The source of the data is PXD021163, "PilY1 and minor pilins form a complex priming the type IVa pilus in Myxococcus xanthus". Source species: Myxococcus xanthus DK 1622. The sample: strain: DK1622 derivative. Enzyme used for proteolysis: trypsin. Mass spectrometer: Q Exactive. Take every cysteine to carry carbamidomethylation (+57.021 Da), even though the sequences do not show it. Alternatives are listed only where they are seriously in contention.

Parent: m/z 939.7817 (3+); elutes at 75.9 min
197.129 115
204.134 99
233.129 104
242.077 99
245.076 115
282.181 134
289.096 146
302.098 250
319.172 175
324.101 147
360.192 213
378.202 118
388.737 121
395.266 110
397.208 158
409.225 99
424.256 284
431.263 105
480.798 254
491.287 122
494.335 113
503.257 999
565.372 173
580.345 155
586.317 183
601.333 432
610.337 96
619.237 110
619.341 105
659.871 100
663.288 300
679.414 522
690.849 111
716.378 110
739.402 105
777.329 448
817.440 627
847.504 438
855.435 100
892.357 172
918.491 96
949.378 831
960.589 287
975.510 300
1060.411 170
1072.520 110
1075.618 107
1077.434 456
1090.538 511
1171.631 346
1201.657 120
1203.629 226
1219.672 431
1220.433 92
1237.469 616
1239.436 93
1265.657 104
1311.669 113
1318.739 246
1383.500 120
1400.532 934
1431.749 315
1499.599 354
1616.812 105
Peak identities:
- 197.129: b2
- 282.181: int(PAL)
- 289.096: int(CQ)
- 319.172: y3
- 324.101: int(YC)
- 395.266: int(PALL)
- 397.208: int(PAID)
- 494.335: b5
- 503.257: y5
- 565.372: b6
- 580.345: int(PALLAN)
- 619.237: y11++
- 663.288: y6
- 679.414: b7
- 777.329: y7
- 847.504: b9
- 892.357: y8
- 949.378: y9
- 960.589: b10
- 1060.411: y10-NH3
- 1075.618: b11
- 1077.434: y10
- 1201.657: b13-H2O
- 1219.672: b13
- 1220.433: y11-NH3
- 1237.469: y11
- 1318.739: b14
- 1383.500: y12-NH3
- 1400.532: y12
- 1499.599: y13
Peptide matches:
  VPALLANPAIDSGVVYCQGDNCPSGSR | 0.95
Formula: C118H189N35O41S2
Share of listed intensity explained: 59%
Bond coverage: 18 of 26
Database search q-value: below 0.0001
Stretches of unproven order: V1-P2, A3-L5, P8-A9, S12-G13, P23-S24, G25-R27